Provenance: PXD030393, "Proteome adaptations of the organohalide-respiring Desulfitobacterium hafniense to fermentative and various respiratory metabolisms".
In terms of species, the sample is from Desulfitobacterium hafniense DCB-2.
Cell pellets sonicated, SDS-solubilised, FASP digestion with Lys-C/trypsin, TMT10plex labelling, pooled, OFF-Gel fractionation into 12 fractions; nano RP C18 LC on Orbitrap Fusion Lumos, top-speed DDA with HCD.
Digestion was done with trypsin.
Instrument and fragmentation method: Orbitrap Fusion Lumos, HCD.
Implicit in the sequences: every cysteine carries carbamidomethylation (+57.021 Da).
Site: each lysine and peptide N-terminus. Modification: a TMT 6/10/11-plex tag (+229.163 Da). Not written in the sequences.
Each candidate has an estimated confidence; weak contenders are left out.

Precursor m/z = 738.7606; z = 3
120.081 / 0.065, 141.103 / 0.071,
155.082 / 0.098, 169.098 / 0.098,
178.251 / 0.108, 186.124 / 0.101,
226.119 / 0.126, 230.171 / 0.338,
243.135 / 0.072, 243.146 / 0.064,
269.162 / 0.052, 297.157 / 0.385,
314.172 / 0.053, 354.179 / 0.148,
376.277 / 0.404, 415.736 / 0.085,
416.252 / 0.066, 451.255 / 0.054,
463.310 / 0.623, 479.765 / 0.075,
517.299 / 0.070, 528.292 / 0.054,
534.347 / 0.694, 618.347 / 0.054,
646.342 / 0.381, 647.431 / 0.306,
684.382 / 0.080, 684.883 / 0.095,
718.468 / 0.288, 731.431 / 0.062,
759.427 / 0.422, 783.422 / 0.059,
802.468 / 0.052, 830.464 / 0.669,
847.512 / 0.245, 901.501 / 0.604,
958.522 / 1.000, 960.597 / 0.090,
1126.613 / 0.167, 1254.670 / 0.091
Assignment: WTEIAAGPAQLEALASK, probability 0.99
Calculated monoisotopic mass: 2213.2462 Da | Backbone bonds with an ion: 15 of 16 | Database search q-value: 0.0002 | From protein: Aliphatic sulfonates family ABC transporter, periplsmic ligand-binding protein (Dhaf_3641, B8FQX1) | Protein positions: 78-94 | Observed mass: 2213.260 Da
Fragment ions:
  376.28 y1
  463.31 y2
  534.35 y3
  647.43 y4
  718.47 y5
  847.51 y6
  960.60 y7
  416.25 b1
  517.30 b2
  646.34 b3
  759.43 b4
  830.46 b5
  901.50 b6
  958.52 b7
  1126.61 b9
  1254.67 b10
  618.35 a3
  731.43 a4
  802.47 a5
  141.10 internal PA-CO
  155.08 internal GP
  169.10 internal PA
  226.12 internal AGP
  243.14 internal EI
  297.16 internal PAQ
  314.17 internal EIA
  354.18 internal GPAQ
  230.17 cleaved tag